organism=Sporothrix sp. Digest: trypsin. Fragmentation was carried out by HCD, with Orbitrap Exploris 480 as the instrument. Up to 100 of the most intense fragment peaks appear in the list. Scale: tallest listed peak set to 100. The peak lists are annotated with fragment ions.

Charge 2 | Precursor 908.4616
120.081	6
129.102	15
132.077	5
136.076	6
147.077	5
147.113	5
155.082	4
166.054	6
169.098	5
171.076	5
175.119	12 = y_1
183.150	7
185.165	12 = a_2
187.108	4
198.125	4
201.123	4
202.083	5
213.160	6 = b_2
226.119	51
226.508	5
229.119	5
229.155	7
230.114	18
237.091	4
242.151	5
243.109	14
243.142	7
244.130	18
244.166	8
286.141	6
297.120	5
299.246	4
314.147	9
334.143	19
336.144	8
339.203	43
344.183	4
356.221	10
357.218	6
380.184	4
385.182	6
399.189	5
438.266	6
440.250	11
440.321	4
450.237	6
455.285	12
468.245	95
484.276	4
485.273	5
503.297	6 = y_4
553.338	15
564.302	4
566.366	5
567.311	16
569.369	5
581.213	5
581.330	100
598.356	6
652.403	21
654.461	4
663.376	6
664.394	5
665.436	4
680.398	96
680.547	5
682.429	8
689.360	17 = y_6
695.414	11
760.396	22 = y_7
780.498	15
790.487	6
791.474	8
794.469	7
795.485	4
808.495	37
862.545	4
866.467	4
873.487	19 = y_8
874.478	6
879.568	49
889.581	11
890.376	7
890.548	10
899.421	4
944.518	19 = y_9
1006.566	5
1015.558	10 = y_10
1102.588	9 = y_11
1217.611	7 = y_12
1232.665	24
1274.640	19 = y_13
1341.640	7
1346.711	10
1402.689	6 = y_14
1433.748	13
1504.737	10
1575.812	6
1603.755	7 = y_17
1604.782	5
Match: VLGGSQGDSAALAGELQSR 90%
Mods: none; Bonds covered: 12 of 18; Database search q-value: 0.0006; Protein: Uncharacterized protein (SEUCBS140593_000512, A0ABP0AQF1); Protein positions: 384-402; Neutral mass: 1814.909 Da; Residues whose order the peaks leave open: V1-L2, G3-S5, G14-E15, L16-S18